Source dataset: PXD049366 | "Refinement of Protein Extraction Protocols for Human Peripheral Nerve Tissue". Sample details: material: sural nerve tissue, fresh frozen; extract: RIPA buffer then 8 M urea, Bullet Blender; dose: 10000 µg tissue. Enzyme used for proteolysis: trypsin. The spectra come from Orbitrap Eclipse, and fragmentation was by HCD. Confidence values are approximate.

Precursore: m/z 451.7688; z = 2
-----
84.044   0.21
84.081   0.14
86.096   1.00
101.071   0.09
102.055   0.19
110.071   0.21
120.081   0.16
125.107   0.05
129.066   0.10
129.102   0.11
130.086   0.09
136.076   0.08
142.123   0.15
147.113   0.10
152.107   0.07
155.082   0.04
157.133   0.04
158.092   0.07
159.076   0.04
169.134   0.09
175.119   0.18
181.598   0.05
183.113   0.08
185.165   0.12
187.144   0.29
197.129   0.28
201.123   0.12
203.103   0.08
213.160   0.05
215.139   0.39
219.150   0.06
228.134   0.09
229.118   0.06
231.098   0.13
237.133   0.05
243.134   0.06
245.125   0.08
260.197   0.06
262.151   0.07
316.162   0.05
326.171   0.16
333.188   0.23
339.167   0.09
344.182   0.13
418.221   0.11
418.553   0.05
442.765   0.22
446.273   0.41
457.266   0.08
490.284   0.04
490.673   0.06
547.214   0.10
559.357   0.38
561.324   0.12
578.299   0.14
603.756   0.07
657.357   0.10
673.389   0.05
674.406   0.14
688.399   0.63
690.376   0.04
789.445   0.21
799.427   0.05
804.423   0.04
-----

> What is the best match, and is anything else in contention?
LTEIIASR
Chance of being right: 0.99

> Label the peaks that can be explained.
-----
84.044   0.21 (Imm-E-H2O)
84.081   0.14 (none)
86.096   1.00 (Imm-L/I)
101.071   0.09 (none)
102.055   0.19 (Imm-E)
110.071   0.21 (none)
120.081   0.16 (none)
125.107   0.05 (none)
129.066   0.10 (none)
129.102   0.11 (none)
130.086   0.09 (none)
136.076   0.08 (none)
142.123   0.15 (none)
147.113   0.10 (none)
152.107   0.07 (none)
155.082   0.04 (none)
157.133   0.04 (none)
158.092   0.07 (y_1-NH3)
159.076   0.04 (internal AS)
169.134   0.09 (none)
175.119   0.18 (y_1)
181.598   0.05 (none)
183.113   0.08 (none)
185.165   0.12 (none)
187.144   0.29 (a_2)
197.129   0.28 (b_2-H2O)
201.123   0.12 (none)
203.103   0.08 (internal TE-CO)
213.160   0.05 (none)
215.139   0.39 (b_2)
219.150   0.06 (none)
228.134   0.09 (none)
229.118   0.06 (none)
231.098   0.13 (internal TE)
237.133   0.05 (none)
243.134   0.06 (internal EI)
245.125   0.08 (y_2-NH3)
260.197   0.06 (none)
262.151   0.07 (y_2)
316.162   0.05 (y_3-NH3)
326.171   0.16 (b_3-H2O)
333.188   0.23 (y_3)
339.167   0.09 (none)
344.182   0.13 (b_3)
418.221   0.11 (none)
418.553   0.05 (none)
442.765   0.22 (precursor-H2O++)
446.273   0.41 (y_4)
457.266   0.08 (b_4)
490.284   0.04 (none)
490.673   0.06 (none)
547.214   0.10 (none)
559.357   0.38 (y_5)
561.324   0.12 (none)
578.299   0.14 (none)
603.756   0.07 (none)
657.357   0.10 (none)
673.389   0.05 (none)
674.406   0.14 (none)
688.399   0.63 (y_6)
690.376   0.04 (none)
789.445   0.21 (y_7)
799.427   0.05 (none)
804.423   0.04 (none)
-----